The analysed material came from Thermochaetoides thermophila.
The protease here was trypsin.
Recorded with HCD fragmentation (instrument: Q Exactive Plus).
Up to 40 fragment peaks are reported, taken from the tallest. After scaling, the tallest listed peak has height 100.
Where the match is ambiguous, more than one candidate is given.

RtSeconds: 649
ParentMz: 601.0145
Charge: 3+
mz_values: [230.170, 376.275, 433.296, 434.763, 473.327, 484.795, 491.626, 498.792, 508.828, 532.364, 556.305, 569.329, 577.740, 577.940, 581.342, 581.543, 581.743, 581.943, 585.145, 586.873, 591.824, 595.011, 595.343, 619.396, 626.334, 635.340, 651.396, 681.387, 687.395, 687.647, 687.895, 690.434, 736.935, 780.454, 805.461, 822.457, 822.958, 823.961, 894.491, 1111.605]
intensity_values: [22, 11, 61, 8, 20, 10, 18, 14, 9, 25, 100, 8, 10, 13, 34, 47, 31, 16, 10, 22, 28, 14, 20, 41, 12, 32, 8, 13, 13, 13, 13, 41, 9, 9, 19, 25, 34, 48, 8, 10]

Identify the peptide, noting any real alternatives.
[+229.1629]-GRPSAVAQDASVGK[+229.1629] (99%)

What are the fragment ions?
376.275: y1
433.296: y2
532.364: y3
619.396: y4
690.434: y5
805.461: y6
434.763: b7^2
498.792: b8^2
1111.605: b9
556.305: b9^2
591.824: b10^2
635.340: b11^2
681.387: b5-17
780.454: b6-17
626.334: b11-18^2
595.011: precursor-18^3
595.343: precursor-17^3
230.170: whole tag

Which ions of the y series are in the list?
y1, y2, y3, y4, y5 and y6.

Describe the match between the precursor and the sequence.
Against the calculated m/z of 601.0159, the error is -2.4 ppm.

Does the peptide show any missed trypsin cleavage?
There are none.